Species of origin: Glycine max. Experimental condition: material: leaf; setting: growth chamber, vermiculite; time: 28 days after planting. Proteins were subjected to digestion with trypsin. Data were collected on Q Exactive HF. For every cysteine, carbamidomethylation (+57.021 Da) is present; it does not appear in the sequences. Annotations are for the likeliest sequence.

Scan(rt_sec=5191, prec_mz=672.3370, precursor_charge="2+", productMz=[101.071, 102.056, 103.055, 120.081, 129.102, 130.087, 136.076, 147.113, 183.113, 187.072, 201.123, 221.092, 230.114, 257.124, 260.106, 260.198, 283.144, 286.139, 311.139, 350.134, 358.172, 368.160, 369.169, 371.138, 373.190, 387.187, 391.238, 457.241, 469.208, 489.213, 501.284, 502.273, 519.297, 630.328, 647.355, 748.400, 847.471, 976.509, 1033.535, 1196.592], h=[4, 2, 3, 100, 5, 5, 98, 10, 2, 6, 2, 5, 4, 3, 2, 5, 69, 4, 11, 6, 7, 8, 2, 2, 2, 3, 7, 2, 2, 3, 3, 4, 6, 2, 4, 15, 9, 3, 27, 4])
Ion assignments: 101.07 = Q immonium | 102.06 = E immonium | 120.08 = F immonium | 129.10 = y1-H2O | 130.09 = y1-NH3 | 136.08 = Y immonium | 147.11 = y1 | 183.11 = int(VT-H2O) | 187.07 = int(GE) | 201.12 = int(VT) | 221.09 = int(YG) | 230.11 = int(TQ) | 257.12 = int(QQ) | 260.11 = int(QM) | 260.20 = y2 | 283.14 = a2 | 286.14 = int(GEV) | 311.14 = b2 | 350.13 = int(YGE) | 358.17 = int(TQQ) | 368.16 = b3 | 373.19 = int(QML) | 387.19 = int(GEVT) | 391.24 = y3 | 457.24 = int(VTQQ) | 489.21 = int(TQQM) | 501.28 = y4-H2O | 502.27 = y4-NH3 | 519.30 = y4 | 630.33 = y5-NH3 | 647.36 = y5 | 748.40 = y6 | 847.47 = y7 | 976.51 = y8 | 1033.54 = y9 | 1196.59 = y10
Peptide call: FYGEVTQQMLK - 0.99
PTMs: none; Formula: C61H94N14O18S; Intensity explained: 98%; Cleavages seen: 10 of 10; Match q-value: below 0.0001; Residues whose order the peaks leave open: none